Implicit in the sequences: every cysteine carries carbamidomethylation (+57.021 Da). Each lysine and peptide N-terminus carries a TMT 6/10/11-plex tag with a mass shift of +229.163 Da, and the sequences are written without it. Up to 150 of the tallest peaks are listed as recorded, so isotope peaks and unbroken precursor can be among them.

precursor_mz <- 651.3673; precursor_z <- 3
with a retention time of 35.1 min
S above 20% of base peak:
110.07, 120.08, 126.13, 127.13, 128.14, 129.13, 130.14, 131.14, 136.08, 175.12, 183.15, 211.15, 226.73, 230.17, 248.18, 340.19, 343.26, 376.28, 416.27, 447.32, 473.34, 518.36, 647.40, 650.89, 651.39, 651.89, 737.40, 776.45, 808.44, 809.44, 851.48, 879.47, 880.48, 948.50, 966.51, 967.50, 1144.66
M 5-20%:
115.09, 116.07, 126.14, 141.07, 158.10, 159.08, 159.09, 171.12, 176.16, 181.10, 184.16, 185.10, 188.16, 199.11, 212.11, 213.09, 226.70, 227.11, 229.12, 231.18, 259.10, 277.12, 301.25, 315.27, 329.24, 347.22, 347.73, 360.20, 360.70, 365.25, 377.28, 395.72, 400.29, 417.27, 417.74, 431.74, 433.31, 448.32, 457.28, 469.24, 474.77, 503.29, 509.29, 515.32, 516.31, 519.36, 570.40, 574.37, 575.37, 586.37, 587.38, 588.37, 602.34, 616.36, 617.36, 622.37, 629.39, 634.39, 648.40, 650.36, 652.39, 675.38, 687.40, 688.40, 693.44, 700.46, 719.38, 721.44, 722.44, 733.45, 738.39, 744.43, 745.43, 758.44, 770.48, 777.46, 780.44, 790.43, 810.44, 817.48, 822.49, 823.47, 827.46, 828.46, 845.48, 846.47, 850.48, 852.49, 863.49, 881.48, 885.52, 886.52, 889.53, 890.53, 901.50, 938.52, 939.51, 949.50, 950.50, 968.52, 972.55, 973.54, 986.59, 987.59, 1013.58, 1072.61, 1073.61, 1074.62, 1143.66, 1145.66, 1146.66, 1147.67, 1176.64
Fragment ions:
376.28,y1 +K
447.32,y2 +A
518.36,y3 +A
647.40,y4 +E
776.45,y5 +E
889.53,y6 +L
986.59,y7 +P
1144.66,y9 +AS
343.26,b1 +L
503.29,b2 +C
737.40,b4 +FS
808.44,b5 +A
879.47,b6 +A
966.51,b7 +S
1176.64,b9 +PL
629.39,y4-H2O
948.50,b7-H2O
315.27,a1
622.37,a3
780.44,a5
851.48,a6
938.52,a7
340.19,PLE internal
469.24,PLEE internal
120.08,F immonium
230.17,intact tag
126.13,reporter
127.13,reporter
128.14,reporter
129.13,reporter
130.14,reporter
131.14,reporter
231.18,intact tag isotope
377.28,y1 isotope
448.32,y2 isotope
519.36,y3 isotope
648.40,y4 isotope
738.39,b4 isotope
777.46,y5 isotope
809.44,b5 isotope
810.44,b5 2nd isotope
852.49,a6 isotope
880.48,b6 isotope
881.48,b6 2nd isotope
890.53,y6 isotope
939.51,a7 isotope
949.50,b7-H2O isotope
950.50,b7-H2O 2nd isotope
967.50,b7 isotope
968.52,b7 2nd isotope
987.59,y7 isotope
1145.66,y9 isotope
1146.66,y9 2nd isotope
1147.67,y9 3rd isotope
Candidates: {"LCFSAASPLEEAAK": 0.99}
Mods: only the fixed ones
Formula: C81[13C]8H144N18[15N]2O26S
Precursor error: +15.9 ppm
Intensity explained: 57%
Bonds covered: 12 of 13
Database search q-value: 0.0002
Measured neutral mass: 1951.080 Da
Residues the ladder does not order: F3-S4

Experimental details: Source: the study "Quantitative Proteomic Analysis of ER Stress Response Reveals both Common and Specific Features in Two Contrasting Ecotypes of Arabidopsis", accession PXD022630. Material from Arabidopsis thaliana was analysed. The protein sample was treated with trypsin for digestion. Spectra from Q Exactive, fragmentation method HCD.